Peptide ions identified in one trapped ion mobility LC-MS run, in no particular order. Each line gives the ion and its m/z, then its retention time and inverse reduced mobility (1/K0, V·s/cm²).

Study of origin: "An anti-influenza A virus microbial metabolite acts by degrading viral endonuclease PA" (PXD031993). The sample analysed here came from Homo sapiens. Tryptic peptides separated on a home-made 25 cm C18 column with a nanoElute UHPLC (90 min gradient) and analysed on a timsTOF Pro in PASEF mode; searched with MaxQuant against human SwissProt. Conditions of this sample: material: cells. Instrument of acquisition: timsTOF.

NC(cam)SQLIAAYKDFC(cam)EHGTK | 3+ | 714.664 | 43.0 min | 0.954
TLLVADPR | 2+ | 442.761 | 29.2 min | 0.831
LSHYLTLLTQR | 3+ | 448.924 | 45.3 min | 0.767
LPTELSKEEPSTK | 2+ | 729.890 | 18.5 min | 1.013
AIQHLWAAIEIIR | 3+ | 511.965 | 68.8 min | 0.815
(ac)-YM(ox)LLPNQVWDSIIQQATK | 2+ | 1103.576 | 79.1 min | 1.237
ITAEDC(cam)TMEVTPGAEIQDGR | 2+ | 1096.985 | 39.8 min | 1.208
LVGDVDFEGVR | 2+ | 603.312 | 44.6 min | 0.907
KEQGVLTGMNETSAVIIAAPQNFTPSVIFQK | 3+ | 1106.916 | 80.0 min | 1.111
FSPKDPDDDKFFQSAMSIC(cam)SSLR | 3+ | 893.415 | 63.6 min | 0.972
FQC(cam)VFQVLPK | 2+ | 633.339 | 59.9 min | 0.939
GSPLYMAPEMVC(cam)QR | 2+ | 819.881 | 52.2 min | 1.067
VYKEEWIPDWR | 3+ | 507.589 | 51.7 min | 0.831
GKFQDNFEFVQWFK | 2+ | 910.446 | 74.6 min | 1.131
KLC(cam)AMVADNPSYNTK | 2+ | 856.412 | 22.3 min | 1.107
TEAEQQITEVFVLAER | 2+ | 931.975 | 74.2 min | 1.134
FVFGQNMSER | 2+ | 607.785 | 37.6 min | 0.932
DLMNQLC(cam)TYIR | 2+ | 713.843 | 71.0 min | 0.991
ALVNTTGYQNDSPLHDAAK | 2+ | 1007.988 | 32.1 min | 1.194
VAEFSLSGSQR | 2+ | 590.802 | 29.7 min | 0.897
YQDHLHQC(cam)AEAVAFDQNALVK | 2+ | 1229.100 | 40.1 min | 1.316
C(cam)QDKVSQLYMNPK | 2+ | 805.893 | 22.5 min | 1.080
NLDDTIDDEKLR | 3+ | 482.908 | 28.0 min | 0.823
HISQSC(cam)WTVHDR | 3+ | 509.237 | 11.9 min | 0.820
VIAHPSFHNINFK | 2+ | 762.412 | 31.5 min | 1.062
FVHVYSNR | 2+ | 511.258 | 12.0 min | 0.876
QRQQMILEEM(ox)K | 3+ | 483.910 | 23.7 min | 0.809
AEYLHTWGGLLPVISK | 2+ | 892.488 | 70.0 min | 1.139
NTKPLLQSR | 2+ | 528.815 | 9.0 min | 0.900
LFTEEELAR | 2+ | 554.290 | 35.9 min | 0.886
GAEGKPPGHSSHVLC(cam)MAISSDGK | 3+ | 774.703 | 19.2 min | 0.939
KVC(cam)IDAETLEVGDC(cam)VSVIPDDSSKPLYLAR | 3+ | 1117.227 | 64.7 min | 1.147
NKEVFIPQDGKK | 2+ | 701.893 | 11.3 min | 0.991
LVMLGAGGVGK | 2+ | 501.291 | 54.3 min | 0.851
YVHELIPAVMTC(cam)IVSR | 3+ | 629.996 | 68.3 min | 0.852
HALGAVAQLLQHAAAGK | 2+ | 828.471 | 54.3 min | 1.170
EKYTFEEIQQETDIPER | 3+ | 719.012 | 44.8 min | 0.922
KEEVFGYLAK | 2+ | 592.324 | 33.4 min | 0.922
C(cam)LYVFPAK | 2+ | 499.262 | 43.5 min | 0.867
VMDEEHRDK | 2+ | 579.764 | 5.3 min | 0.894
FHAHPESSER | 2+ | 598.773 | 6.6 min | 0.913
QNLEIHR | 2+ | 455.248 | 9.3 min | 0.792
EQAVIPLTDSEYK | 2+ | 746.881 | 42.7 min | 1.024
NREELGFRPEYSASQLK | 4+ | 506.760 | 31.2 min | 0.803
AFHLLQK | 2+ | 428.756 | 23.4 min | 0.802
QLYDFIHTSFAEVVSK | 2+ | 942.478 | 74.4 min | 1.182
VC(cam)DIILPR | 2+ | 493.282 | 40.5 min | 0.857
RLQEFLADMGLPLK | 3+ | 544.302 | 72.7 min | 0.836
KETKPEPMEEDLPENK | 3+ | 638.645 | 15.1 min | 0.832
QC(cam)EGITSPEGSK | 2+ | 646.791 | 10.4 min | 0.910
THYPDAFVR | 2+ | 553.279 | 28.4 min | 0.928
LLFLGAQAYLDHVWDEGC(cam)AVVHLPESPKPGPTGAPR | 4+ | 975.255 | 81.3 min | 1.158
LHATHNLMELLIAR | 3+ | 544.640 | 57.9 min | 0.835
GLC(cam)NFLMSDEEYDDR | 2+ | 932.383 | 60.6 min | 1.159
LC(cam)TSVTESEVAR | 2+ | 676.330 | 21.8 min | 0.971
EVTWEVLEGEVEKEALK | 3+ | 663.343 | 73.6 min | 0.955
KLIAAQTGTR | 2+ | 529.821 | 8.2 min | 0.862
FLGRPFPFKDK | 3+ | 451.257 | 35.7 min | 0.779
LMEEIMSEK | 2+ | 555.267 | 34.2 min | 0.895
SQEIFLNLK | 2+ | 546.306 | 50.6 min | 0.900
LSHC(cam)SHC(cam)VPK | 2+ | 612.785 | 6.6 min | 0.934
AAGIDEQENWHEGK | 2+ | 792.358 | 16.1 min | 1.042
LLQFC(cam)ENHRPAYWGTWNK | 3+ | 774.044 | 47.7 min | 0.975
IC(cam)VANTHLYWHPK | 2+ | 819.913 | 33.0 min | 1.132
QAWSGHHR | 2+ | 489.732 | 5.8 min | 0.821
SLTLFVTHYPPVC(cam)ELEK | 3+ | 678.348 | 65.5 min | 0.864